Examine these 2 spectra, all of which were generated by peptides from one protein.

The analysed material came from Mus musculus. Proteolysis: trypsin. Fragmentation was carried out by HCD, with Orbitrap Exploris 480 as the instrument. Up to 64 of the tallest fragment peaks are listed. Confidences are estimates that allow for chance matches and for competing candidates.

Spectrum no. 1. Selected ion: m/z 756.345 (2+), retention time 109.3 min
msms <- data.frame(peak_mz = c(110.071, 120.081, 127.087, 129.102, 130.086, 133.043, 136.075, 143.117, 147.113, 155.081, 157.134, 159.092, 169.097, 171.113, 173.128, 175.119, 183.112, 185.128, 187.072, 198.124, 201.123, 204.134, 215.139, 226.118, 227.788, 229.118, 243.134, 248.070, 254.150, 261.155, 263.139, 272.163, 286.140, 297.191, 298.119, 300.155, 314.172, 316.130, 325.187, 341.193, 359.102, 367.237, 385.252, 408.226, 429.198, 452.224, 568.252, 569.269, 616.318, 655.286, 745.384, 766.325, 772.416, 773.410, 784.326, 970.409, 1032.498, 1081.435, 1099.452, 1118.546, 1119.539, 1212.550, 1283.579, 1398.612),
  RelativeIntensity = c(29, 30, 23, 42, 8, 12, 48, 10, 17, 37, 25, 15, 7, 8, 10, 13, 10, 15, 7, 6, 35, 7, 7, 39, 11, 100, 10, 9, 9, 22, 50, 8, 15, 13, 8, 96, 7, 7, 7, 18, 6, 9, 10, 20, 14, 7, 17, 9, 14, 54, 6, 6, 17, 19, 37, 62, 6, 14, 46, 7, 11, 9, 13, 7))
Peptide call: LDALEWESC[Carbamidomethyl]FNK (0.99)
Fragment annotation:
- 120.081: immonium F
- 129.102: y1-H2O
- 130.086: y1-NH3
- 133.043: immonium C(cam)
- 147.113: y1
- 157.134: internal AL-CO
- 159.092: immonium W
- 185.128: internal AL
- 187.072: internal DA
- 201.123: a2
- 215.139: internal LE-CO
- 229.118: b2
- 243.134: internal LE
- 248.070: internal SC[Carbamidomethyl]
- 261.155: y2
- 272.163: a3
- 298.119: internal EW-H2O
- 300.155: b3
- 314.172: internal ALE
- 316.130: internal EW
- 408.226: y3
- 429.198: internal DALE
- 568.252: y4
- 655.286: y5
- 766.325: y6-H2O
- 784.326: y6
- 970.409: y7
- 1081.435: y8-H2O
- 1099.452: y8
- 1283.579: y10
- 1398.612: y11
Likely also present: GPAVGIDLGTTYSC[Carbamidomethyl]VGVFQHGK, charge 3, m/z 755.04; its peaks: b2 155.081, y2 204.134, b3 226.118, b4 325.187, y3 341.193, y5 616.318, y10 1118.546

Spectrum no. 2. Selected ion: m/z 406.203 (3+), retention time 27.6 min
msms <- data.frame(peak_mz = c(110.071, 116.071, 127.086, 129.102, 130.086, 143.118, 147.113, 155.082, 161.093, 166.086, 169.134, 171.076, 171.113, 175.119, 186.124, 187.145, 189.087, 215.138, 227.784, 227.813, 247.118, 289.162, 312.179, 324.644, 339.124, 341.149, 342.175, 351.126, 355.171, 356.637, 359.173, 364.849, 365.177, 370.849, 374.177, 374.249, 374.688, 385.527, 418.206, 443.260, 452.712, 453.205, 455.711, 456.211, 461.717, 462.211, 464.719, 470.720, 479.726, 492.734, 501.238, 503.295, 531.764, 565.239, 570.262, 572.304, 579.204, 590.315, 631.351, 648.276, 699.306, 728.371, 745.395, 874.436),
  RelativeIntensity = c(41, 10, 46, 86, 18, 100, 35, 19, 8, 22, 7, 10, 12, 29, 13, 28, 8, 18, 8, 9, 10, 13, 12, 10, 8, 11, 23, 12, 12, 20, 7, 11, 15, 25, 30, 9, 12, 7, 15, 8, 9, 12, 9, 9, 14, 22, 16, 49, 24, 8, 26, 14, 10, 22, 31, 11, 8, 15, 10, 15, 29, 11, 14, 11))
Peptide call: GPSTENQEAKR (0.99)
Fragment annotation:
- 127.086: a2
- 155.082: b2
- 175.119: y1
- 374.249: y3
- 479.726: y8-NH3²⁺
- 503.295: y4
- 531.764: y9²⁺
- 631.351: y5
- 728.371: y6-NH3
- 745.395: y6
- 874.436: y7

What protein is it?
Golgi-specific brefeldin A-resistance guanine nucleotide exchange factor 1 (Gbf1, Q6DFZ1).